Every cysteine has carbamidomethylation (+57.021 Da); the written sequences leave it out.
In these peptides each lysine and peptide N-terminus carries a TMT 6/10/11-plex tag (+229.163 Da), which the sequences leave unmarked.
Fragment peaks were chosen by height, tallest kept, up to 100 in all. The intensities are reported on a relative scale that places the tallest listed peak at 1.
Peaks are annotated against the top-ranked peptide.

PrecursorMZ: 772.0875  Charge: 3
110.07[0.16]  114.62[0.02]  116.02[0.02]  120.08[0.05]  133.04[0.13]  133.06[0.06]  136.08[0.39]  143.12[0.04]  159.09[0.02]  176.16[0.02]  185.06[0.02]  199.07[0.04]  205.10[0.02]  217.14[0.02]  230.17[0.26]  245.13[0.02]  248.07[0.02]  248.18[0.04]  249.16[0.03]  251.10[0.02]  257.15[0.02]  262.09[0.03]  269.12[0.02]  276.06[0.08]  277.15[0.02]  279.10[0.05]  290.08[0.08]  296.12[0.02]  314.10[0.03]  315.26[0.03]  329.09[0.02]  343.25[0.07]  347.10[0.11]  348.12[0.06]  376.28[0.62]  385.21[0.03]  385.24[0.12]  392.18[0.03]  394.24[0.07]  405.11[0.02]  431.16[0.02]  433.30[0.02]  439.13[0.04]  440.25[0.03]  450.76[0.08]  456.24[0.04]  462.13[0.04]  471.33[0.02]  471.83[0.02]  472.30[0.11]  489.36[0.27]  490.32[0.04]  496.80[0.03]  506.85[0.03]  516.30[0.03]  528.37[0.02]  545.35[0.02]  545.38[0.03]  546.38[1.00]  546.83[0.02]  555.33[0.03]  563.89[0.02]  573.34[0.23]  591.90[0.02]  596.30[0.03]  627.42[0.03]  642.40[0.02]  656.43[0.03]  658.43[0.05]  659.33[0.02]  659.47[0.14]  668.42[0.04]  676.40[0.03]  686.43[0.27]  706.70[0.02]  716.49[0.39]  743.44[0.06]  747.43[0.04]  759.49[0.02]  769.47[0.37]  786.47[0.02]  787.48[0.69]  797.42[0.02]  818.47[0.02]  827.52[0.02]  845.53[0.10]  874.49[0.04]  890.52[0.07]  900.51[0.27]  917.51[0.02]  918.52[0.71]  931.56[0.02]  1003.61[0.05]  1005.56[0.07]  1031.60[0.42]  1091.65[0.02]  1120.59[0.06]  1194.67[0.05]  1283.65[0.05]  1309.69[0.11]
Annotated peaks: y1 +K = 376.28, y2 +L = 489.36, y3 +G = 546.38, y4 +L = 659.47, y5 +G = 716.49, y6 +E = 845.53, y7 +C = 1005.56, y8 +D = 1120.59, y9 +Y = 1283.65, b1 +I = 343.25, b2 +E = 472.30, b3 +T = 573.34, b4 +I = 686.43, b5 +T = 787.48, b6 +M = 918.52, b7 +I = 1031.60, b8 +Y = 1194.67, b9 +D = 1309.69, y3-H2O = 528.37, y6-H2O = 827.52, b3-H2O = 555.33, b4-H2O = 668.42, b5-H2O = 769.47, b6-H2O = 900.51, a1 = 315.26, a3 = 545.35, a4 = 658.43, a5 = 759.49, a6 = 890.52, a7 = 1003.61, MI-CO internal = 217.14, MI internal = 245.13, DC-CO internal = 248.07, IY-CO internal = 249.16, YD-CO internal = 251.10, CE-CO internal = 262.09, DC internal = 276.06, IY internal = 277.15, YD internal = 279.10, CE internal = 290.08, CEG-H2O internal = 329.09, CEG internal = 347.10, IYD internal = 392.18, DCE internal = 405.11, YDC internal = 439.13, DCEG internal = 462.13, imm(C(cam)) = 133.04, imm(Y) = 136.08, whole tag = 230.17
Candidate: IETITMIYDCEGLGLK
Confidence: 99%
Alternative assignments: none
Mods: only the fixed ones
Molecular formula: C97[13C]8H174N20[15N]2O31S2
Calculated monoisotopic mass: 2313.2366 Da
Precursor error: +1.8 ppm
Share of listed intensity explained: 82%
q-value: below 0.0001
Protein match: SEC14-like protein 2 (Sec14l2, Q99J08)
Species: Mus musculus
Stretches of unproven order: none

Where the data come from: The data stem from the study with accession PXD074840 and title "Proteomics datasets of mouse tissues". Sample from Mus musculus. Conditions of this sample: strain: C57BL/6N; sex: male and female mixed in TMT set. enzyme=trypsin. The instrument in this experiment was Orbitrap Exploris 240; ions were fragmented by HCD.